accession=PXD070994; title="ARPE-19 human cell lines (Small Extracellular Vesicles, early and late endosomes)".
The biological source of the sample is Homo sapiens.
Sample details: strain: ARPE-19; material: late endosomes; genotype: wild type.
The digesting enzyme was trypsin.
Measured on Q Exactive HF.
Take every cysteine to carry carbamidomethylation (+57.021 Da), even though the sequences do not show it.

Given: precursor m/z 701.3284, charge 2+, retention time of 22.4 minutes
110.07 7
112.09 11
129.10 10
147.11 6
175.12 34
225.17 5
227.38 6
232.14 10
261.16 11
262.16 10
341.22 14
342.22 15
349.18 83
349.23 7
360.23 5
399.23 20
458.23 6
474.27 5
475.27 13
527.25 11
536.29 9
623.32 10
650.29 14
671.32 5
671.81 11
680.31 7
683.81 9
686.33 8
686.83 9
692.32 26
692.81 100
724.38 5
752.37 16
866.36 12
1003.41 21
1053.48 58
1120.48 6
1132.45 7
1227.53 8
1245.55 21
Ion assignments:
* 110.07 = imm(H)
* 112.09 = imm(R-NH3)
* 175.12 = y1
* 349.18 = y3
* 399.23 = b3
* 527.25 = b8^2
* 536.29 = b4
* 623.32 = b5
* 650.29 = y5
* 692.32 = parent-H2O^2
* 692.81 = parent-NH3^2
* 752.37 = b6
* 866.36 = y7
* 1003.41 = y8
* 1053.48 = b8
* 1132.45 = y9
* 1227.53 = b10
* 1245.55 = y10
Peptide call: RLEHSEWDSSR
Confidence: near certain, 99%
Elemental formula: C58H88N20O21
Calculated monoisotopic mass: 1400.6433 Da
Precursor error: -0.7 ppm
Cleavages seen: 8 of 10
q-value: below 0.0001
Source protein: Golgin subfamily B member 1 (GOLGB1, Q14789)
Position in protein: 3180-3190
Observed mass: 1400.642 Da
Residues whose order the peaks leave open: W7-D8